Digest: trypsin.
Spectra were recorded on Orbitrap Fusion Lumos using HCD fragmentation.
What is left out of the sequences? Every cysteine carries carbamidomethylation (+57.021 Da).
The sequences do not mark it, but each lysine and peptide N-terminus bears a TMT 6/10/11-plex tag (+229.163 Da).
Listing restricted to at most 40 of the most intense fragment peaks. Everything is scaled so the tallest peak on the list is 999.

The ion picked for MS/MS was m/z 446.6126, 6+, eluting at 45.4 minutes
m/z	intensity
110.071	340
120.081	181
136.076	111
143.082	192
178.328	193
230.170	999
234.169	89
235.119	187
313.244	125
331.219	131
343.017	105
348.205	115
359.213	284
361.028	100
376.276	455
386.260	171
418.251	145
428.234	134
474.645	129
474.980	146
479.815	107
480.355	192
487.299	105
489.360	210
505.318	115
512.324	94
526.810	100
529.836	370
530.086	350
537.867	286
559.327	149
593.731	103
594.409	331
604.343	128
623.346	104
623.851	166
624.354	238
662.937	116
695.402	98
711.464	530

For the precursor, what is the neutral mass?
From (m/z − 1.00728) × 6 we get 2673.632 Da.

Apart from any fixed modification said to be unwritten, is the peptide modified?
No, nothing to report.

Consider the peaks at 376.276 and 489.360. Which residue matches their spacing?
Measured gap 113.084 versus residue mass 113.084: a match to leucine or isoleucine (L/I).

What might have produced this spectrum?
1. ESIAEHKPHIDKLLK, probability 0.99

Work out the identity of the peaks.
230.17	tag ion
711.46	y8^2
376.28	y1
110.07	immonium H
594.41	y6^2
537.87	y5^2
359.21	b1
489.36	y2
480.36	y4^2
235.12	internal PH
559.33	b3
474.98	y8^3+i
418.25	a2
428.23	b2-H2O
331.22	a1
474.65	y8^3
662.94	y7^2
348.21	internal PHI
593.73	y9^3
695.40	internal AEHK